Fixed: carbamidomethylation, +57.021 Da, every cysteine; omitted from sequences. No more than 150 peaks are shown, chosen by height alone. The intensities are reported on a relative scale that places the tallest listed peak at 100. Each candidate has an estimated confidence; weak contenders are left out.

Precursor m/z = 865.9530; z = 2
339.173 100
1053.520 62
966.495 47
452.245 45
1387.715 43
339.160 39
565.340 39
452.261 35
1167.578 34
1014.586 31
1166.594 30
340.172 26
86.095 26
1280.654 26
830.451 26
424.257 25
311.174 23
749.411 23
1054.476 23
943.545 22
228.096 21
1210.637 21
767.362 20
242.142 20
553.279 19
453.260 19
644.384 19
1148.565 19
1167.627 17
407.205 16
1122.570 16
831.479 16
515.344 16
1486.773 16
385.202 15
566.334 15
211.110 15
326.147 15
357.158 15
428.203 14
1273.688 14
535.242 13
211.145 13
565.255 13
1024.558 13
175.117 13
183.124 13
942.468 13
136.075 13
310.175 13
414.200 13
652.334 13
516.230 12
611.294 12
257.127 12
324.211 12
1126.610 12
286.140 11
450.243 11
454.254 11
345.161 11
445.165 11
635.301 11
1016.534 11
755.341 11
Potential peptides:
1) (-17.03)-QVQLLISAQDVENYK: 99%
Mods: cyclisation to pyroglutamate on the N-terminus; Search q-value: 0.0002; Protein match: Inositol 1,4,5-trisphosphate-gated calcium channel ITPR3 (ITPR3, Q14573); Residues: 1094-1108; Protein's organism: Homo sapiens
Fragment matches:
m/z 86.095: L/I immonium
m/z 136.075: Y immonium
m/z 211.110: b2
m/z 310.175: y2
m/z 311.174: a3
m/z 339.160: b3
m/z 414.200: internal AQDV
m/z 424.257: a4
m/z 452.245: b4
m/z 535.242: y4-H2O
m/z 565.340: b5
m/z 635.301: y5-NH3
m/z 652.334: y5
m/z 767.362: y6
m/z 1148.565: y10-H2O
m/z 1166.594: y10

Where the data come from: Organism of origin: Homo sapiens. Proteolysis: trypsin. Tandem mass spectra were obtained on TripleTOF 5600.